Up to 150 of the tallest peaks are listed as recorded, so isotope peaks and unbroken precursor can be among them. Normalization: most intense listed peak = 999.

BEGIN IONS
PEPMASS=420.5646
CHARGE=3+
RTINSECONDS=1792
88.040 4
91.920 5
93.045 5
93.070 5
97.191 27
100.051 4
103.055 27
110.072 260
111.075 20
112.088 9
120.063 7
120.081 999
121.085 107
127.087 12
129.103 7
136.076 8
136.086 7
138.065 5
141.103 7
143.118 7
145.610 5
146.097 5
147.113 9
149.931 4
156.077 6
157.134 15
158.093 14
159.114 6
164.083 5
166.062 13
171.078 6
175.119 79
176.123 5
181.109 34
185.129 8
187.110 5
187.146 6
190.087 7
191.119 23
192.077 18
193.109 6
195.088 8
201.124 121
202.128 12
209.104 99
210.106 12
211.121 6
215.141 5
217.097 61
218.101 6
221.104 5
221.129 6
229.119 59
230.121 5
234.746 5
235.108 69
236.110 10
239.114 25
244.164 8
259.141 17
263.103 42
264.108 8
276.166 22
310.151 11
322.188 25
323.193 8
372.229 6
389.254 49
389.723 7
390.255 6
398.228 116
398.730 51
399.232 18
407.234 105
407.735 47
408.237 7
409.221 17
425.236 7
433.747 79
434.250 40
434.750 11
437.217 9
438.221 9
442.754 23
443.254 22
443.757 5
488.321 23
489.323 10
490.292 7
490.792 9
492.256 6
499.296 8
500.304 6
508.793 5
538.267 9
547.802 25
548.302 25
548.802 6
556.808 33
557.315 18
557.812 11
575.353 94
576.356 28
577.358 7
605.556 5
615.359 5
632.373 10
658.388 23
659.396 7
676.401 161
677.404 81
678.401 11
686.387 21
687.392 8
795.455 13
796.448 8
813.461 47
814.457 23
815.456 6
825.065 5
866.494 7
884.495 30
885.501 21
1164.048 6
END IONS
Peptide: FDIAHTSVLTR
Reliability: 99%
Also possible: nothing close
Formula: C56H90N16O17; Share of listed intensity explained: 87%; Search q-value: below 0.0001; Precursor neutral mass: 1258.672 Da; Stretches of unproven order: none
Annotated peaks: [(175.119, "y1"), (276.166, "y2"), (389.254, "y3"), (488.321, "y4"), (575.353, "y5"), (676.401, "y6"), (813.461, "y7"), (407.234, "y7 2+"), (884.495, "y8"), (442.754, "y8 2+"), (499.296, "y9 2+"), (556.808, "y10 2+"), (263.103, "b2"), (158.093, "y1-NH3"), (259.141, "y2-NH3"), (372.229, "y3-NH3"), (658.388, "y6-H2O"), (795.455, "y7-H2O"), (398.228, "y7-H2O 2+"), (866.494, "y8-H2O"), (433.747, "y8-H2O 2+"), (490.292, "y9-H2O 2+"), (547.802, "y10-H2O 2+"), (235.108, "a2"), (157.134, "internal IA-CO"), (159.114, "internal SV-CO"), (181.109, "internal AH-CO"), (185.129, "internal IA"), (187.110, "internal SV"), (187.146, "internal LT-CO"), (201.124, "internal DI-CO"), (209.104, "internal AH"), (211.121, "internal HT-CO"), (215.141, "internal LT"), (221.104, "internal HT-H2O"), (229.119, "internal DI"), (239.114, "internal HT"), (310.151, "internal AHT"), (322.188, "internal IAH"), (437.217, "internal DIAH"), (88.040, "Imm-D"), (110.072, "Imm-H"), (112.088, "Imm-R-NH3"), (120.081, "Imm-F"), (111.075, "Imm-H isotope"), (121.085, "Imm-F isotope"), (176.123, "y1 isotope"), (202.128, "internal DI-CO isotope"), (210.106, "internal AH isotope"), (230.121, "internal DI isotope"), (236.110, "a2 isotope"), (264.108, "b2 isotope"), (323.193, "internal IAH isotope"), (390.255, "y3 isotope"), (398.730, "y7-H2O 2+ isotope"), (399.232, "y7-H2O 2+ 2nd isotope"), (407.735, "y7 2+ isotope"), (408.237, "y7 2+ 2nd isotope"), (434.250, "y8-H2O 2+ isotope"), (434.750, "y8-H2O 2+ 2nd isotope"), (443.254, "y8 2+ isotope"), (443.757, "y8 2+ 2nd isotope"), (489.323, "y4 isotope"), (490.792, "y9-H2O 2+ isotope"), (548.302, "y10-H2O 2+ isotope"), (548.802, "y10-H2O 2+ 2nd isotope"), (557.315, "y10 2+ isotope"), (557.812, "y10 2+ 2nd isotope"), (576.356, "y5 isotope"), (577.358, "y5 2nd isotope"), (659.396, "y6-H2O isotope"), (677.404, "y6 isotope"), (885.501, "y8 isotope")]

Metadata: Digestion protease: trypsin. Recorded on Q Exactive HF.